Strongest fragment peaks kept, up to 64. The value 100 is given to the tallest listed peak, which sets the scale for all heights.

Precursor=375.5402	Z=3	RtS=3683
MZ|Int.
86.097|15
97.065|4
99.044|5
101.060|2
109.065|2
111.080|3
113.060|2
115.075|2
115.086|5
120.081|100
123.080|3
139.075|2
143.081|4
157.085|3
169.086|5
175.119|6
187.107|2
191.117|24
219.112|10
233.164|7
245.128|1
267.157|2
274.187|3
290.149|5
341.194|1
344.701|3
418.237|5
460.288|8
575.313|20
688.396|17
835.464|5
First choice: FAAFIDK[+58.0055]VR
Confidence: 75%
Other contenders: other - 25%
Measured neutral mass: 1123.599 Da
Peak annotations: 120.081: immonium F, 191.117: a2, 575.313: y4, 688.396: y5, 86.097: immonium L/I, 219.112: b2, 460.288: y3, 175.119: y1, 835.464: y6, 290.149: b3, 418.237: y6²⁺, 115.086: internal AA-CO, 143.081: internal AA, 344.701: y5²⁺, 274.187: y2

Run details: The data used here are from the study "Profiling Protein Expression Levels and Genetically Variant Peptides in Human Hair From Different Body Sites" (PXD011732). The material is from Homo sapiens. For digestion, trypsin was used. Instrument: Q Exactive; fragmentation: HCD.